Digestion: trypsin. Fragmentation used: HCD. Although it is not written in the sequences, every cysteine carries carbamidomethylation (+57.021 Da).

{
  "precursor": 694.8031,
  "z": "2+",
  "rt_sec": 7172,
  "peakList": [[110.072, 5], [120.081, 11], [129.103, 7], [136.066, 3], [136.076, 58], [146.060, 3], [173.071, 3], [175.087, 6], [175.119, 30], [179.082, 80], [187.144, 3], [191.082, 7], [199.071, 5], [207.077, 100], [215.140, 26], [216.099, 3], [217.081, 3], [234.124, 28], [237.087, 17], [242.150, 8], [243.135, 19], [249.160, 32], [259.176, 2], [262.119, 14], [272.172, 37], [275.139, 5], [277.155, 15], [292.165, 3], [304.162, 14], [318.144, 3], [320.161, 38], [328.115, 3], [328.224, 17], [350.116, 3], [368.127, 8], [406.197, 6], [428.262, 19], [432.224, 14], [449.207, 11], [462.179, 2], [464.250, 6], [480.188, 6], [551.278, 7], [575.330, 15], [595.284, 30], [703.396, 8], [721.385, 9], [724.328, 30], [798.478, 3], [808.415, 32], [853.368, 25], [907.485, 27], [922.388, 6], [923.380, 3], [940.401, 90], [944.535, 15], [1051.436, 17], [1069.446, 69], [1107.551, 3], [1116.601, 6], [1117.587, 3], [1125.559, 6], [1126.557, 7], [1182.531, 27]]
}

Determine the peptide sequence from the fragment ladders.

For precursor m/z 694.8031 and charge 2+: neutral mass 1387.592 Da.

Start at 19.018 (water plus a proton) and follow the y series from the C-terminus:
y1 175.119: +156.101 = R
y2 304.162: +129.043 = E
y3 432.224: +128.062 = Q
y4 595.284: +163.060 = Y
y5 724.328: +129.044 = E
y6 853.368: +129.040 = E
y7 940.401: +87.033 = S
y8 1069.446: +129.045 = E
y9 1182.531: +113.085 = L/I
Difference between MH+ and the last y ion: 206.07 = Y with the terminal +43.01

Take a proton (1.007) as the start and read the b series from the N-terminus:
b1 207.077: +206.070 = Y with the terminal +43.01
b2 320.161: +113.084 = L/I
b3 449.207: +129.046 = E

Peptide: (carb)-YLESEEYQER | calculated mass: 1387.589 Da. These steps cannot tell L from I.

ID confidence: 99%
Fragment annotation: 207.077 b1+, 940.401 y7+, 179.082 a1+, 1069.446 y8+, 136.076 immonium Y, 320.161 b2+, 175.119 y1+, 595.284 y4+, 724.328 y5+, 1182.531 y9+, 215.140 int LE-CO, 853.368 y6+, 243.135 int LE, 1051.436 y8-H2O+, 432.224 y3+, 304.162 y2+, 449.207 b3+, 922.388 y7-H2O+, 199.071 int ES-H2O, 292.165 a2+, 923.380 y7-NH3+, 217.081 int ES